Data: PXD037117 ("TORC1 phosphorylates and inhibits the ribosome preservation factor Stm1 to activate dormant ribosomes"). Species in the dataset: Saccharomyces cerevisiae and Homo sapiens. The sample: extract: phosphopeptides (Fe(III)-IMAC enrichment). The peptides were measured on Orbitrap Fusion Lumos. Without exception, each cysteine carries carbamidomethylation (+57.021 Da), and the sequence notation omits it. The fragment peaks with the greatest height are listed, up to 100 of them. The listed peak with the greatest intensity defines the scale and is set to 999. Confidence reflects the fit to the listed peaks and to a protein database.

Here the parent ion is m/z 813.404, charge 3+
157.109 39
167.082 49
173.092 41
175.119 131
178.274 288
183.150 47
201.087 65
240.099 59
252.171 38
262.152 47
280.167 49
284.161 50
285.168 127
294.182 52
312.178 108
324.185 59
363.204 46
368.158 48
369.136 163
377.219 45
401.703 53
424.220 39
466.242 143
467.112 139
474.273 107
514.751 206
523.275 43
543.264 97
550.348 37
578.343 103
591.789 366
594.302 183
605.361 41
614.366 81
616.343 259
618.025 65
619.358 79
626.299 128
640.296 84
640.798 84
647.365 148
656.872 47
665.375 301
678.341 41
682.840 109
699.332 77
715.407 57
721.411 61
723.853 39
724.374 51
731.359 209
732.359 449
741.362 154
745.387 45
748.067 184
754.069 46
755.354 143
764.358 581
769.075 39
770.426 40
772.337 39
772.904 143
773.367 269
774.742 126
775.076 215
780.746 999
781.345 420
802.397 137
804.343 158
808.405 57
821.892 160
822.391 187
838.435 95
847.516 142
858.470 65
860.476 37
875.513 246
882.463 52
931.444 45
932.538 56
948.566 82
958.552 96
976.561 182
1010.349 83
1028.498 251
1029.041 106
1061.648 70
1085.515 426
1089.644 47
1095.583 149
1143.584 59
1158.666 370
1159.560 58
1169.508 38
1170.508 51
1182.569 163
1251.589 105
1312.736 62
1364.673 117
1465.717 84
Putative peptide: RQPPVSPLTLS(ph)PGPEAHQGFSR
Match confidence: 99%
Modified residues: phosphorylation on S11 | Formula: C104H165N32O34P | Calculated mass: 2437.1904 Da
Assigned peaks: 175.12 is y1 | 262.15 is y2 | 466.24 is y4 | 594.30 is y5 | 731.36 is y6 | 802.40 is y7 | 401.70 is y7²⁺ | 931.44 is y8 | 1028.50 is y9 | 514.75 is y9²⁺ | 1085.52 is y10 | 543.26 is y10²⁺ | 1182.57 is y11 | 591.79 is y11²⁺ | 285.17 is b2 | 578.34 is b5 | 665.38 is b6 | 875.51 is b8 | 976.56 is b9 | 1089.64 is b10 | 157.11 is y1-H2O | 1251.59 is y12-H3PO4 | 626.30 is y12-H3PO4²⁺ | 1364.67 is y13-H3PO4 | 682.84 is y13-H3PO4²⁺ | 1465.72 is y14-H3PO4 | 838.44 is y16-H3PO4²⁺ | 647.37 is b6-H2O | 324.19 is b6-H2O²⁺ | 958.55 is b9-H2O | 1158.67 is b11-H3PO4 | 1312.74 is b13-H3PO4 | 656.87 is b13-H3PO4²⁺ | 550.35 is a5 | 847.52 is a8 | 948.57 is a9 | 1061.65 is a10 | 780.75 is precursor-H3PO4³⁺ | 173.09 is internal EA-CO | 201.09 is internal EA | 284.16 is internal PVS | 294.18 is internal PPV